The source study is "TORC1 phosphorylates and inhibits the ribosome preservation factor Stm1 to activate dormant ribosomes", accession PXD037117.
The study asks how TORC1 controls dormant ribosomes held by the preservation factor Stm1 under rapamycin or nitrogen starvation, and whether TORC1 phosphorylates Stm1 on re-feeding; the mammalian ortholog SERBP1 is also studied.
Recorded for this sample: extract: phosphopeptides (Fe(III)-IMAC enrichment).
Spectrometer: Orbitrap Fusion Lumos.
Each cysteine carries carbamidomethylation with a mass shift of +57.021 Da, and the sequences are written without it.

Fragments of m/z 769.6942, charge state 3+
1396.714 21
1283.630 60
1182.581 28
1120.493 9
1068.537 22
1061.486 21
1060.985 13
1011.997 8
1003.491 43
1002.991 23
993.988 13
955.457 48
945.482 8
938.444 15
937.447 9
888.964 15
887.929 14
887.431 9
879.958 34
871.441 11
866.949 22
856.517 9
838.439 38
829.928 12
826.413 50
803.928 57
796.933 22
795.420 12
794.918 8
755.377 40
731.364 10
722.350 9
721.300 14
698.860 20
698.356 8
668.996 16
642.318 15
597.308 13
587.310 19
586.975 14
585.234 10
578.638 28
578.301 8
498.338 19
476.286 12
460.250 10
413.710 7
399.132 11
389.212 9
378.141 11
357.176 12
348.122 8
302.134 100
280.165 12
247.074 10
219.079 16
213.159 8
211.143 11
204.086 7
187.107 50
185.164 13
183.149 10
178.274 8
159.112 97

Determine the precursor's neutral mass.
Neutral mass = 3 × (m/z − 1.00728) = 2306.061 Da.

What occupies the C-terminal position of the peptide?
Lysine, written K.

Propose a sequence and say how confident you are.
SVDMTS[Phospho]PLLTNLEAGTHANQK (confidence 0.99)

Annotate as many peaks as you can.
y3: 389.212
y4: 460.250
y5: 597.308
y6: 698.356
y7: 755.377
y8: 826.413
y8++: 413.710
y9: 955.457
y10: 1068.537
y11: 1182.581
y12: 1283.630
y12++: 642.318
y13: 1396.714
y13++: 698.860
y15++: 803.928
y16++: 887.431
y19++: 1060.985
b2: 187.107
b3: 302.134
y9-H2O: 937.447
y15-H2O++: 794.918
y15-NH3++: 795.420
y16-H3PO4++: 838.439
y17-H3PO4++: 888.964
y19-H3PO4++: 1011.997
a2: 159.112
int(PL-CO): 183.149
int(PL): 211.143
int(DM-CO): 219.079
int(DM): 247.074
int(DMT): 348.122
int(NLE): 357.176
int(S[Phospho]PL): 378.141
y16++ iso1: 887.929
y19++ iso1: 1061.486